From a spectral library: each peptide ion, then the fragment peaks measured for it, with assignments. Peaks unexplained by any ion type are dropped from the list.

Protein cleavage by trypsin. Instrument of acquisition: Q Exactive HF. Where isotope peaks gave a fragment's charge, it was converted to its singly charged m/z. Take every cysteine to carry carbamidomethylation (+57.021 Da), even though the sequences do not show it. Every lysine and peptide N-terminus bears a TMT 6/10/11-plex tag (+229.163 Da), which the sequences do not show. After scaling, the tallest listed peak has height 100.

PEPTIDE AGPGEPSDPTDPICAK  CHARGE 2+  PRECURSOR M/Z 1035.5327
155.081|9 [GP internal];230.169|90 [tag ion];273.211|18 [a1];284.123|3 [PGE internal];296.123|4 [EPS-H2O internal];
300.118|9 [PSD internal];301.206|41 [b1];314.133|4 [EPS internal];341.144|5 [GPGE internal];358.227|24 [b2];
376.274|34 [y1];447.311|12 [y2];484.306|6 [a4];512.301|15 [b4];607.341|39 [y3];
613.244|6 [PSDPTD internal];613.349|37 [a5];641.343|40 [b5];720.426|4 [y4];817.476|100 [y5];
940.453|51 [b8];1130.602|18 [y8];1253.576|9 [b11]
Estimated probability: 99%

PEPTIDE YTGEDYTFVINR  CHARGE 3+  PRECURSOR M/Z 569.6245
120.081|61 [Imm-F];136.076|100 [Imm-Y];158.092|8 [y1-NH3];175.119|37 [y1];219.149|6 [FV-CO internal];
221.128|13 [TF-CO internal];230.170|51 [tag ion];247.144|5 [FV internal];249.123|7 [TF internal];272.135|19 [y2-NH3];
289.161|8 [y2];365.238|15 [a1];385.219|8 [y3-NH3];393.233|15 [b1];402.245|29 [y3];
494.280|9 [b2];501.313|30 [y4];551.302|9 [b3];648.382|34 [y5];652.350|10 [a4];
680.343|18 [b4];749.428|15 [y6];795.371|64 [b5]
Estimated probability: 99%